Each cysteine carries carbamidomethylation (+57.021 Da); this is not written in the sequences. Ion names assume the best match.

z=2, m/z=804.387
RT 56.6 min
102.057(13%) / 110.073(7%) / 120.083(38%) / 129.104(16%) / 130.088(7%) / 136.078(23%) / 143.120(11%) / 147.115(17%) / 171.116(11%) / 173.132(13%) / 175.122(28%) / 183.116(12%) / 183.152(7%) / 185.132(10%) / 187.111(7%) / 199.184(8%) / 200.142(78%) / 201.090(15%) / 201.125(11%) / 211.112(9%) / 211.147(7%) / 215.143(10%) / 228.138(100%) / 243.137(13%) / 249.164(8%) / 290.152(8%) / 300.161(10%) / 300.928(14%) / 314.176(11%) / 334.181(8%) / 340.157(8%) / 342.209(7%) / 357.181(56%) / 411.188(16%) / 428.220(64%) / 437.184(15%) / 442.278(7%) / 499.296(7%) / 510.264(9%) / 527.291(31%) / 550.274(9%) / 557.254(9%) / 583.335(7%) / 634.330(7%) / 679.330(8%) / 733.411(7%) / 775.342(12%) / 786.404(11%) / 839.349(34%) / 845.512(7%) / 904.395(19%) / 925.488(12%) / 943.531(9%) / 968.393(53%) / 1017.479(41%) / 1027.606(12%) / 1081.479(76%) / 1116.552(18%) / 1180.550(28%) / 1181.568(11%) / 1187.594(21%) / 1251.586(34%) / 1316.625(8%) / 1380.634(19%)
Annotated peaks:
228.138	b2
200.142	a2
1081.479	y8
428.220	b4
357.181	b3
968.393	y7
1017.479	y8-CH4SO
839.349	y6
1251.586	y10
527.291	b5
1180.550	y9
175.122	y1
1187.594	y10-CH4SO
1380.634	y11
904.395	y7-CH4SO
1116.552	y9-CH4SO
437.184	y3
201.090	int. EA
102.057	immonium E
243.137	int. LE
314.176	int. LEA
143.120	int. AV-CO
171.116	int. AV
215.143	int. LE-CO
300.161	int. EAV
510.264	b5-NH3
550.274	y4
211.112	b2-NH3
1316.625	y11-CH4SO
340.157	b3-NH3
290.152	y2
342.209	int. VLE
499.296	a5
Best hit: NLEAVLECEIM[+15.9949]DR - 99%
Modified residues: oxidation on M11 | Intensity explained: 71% | Cleavages seen: 10 of 12 | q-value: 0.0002 | Measured neutral mass: 1606.759 Da

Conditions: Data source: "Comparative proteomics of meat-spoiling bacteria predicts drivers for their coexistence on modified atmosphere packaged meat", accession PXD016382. Sample details: material: bacterial cells; medium: meat simulation medium; time: exponential growth phase. Digested with trypsin. Fragmentation: HCD; instrument: Q Exactive HF-X.